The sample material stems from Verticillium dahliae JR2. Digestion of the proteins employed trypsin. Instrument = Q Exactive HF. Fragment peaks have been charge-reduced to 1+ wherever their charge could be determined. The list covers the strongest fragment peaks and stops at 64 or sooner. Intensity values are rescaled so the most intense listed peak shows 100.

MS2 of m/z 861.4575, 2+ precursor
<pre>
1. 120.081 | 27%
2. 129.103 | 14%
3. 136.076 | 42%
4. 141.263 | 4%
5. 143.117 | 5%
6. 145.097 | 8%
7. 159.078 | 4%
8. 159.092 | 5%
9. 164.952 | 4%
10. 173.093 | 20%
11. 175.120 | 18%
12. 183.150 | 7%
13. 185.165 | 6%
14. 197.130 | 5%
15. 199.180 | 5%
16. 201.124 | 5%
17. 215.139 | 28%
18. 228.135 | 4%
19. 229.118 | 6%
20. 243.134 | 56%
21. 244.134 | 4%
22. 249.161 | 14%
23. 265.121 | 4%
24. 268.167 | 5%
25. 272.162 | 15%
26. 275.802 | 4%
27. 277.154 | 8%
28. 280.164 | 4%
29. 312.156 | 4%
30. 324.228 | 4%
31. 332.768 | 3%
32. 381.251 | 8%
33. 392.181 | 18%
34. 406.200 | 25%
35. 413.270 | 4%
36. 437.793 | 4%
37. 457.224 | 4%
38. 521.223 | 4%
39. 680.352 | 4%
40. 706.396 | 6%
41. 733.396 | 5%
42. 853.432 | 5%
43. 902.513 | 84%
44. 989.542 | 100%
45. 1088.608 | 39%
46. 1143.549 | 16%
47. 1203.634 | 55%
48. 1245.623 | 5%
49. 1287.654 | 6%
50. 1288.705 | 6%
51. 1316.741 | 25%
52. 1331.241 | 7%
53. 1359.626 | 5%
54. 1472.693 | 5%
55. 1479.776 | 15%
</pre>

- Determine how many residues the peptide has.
  The peptide has 15 residues.

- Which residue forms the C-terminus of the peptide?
  That is arginine (R).

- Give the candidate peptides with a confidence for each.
  #1 LEYLDVSPVFAEAIR (0.99)

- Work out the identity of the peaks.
  120.081 [imm F], 136.076 [imm Y], 175.120 [y1], 197.130 [internal PV], 201.124 [internal LD-CO], 215.139 [a2], 229.118 [internal LD], 243.134 [b2], 249.161 [internal YL-CO], 277.154 [internal YL], 392.181 [internal YLD], 406.200 [b3], 521.223 [internal EYLD], 706.396 [y6], 902.513 [y8], 989.542 [y9], 1088.608 [y10], 1203.634 [y11], 1316.741 [y12], 1479.776 [y13]

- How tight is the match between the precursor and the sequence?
  The m/z calculates to 861.4591, so the error is -1.8 ppm.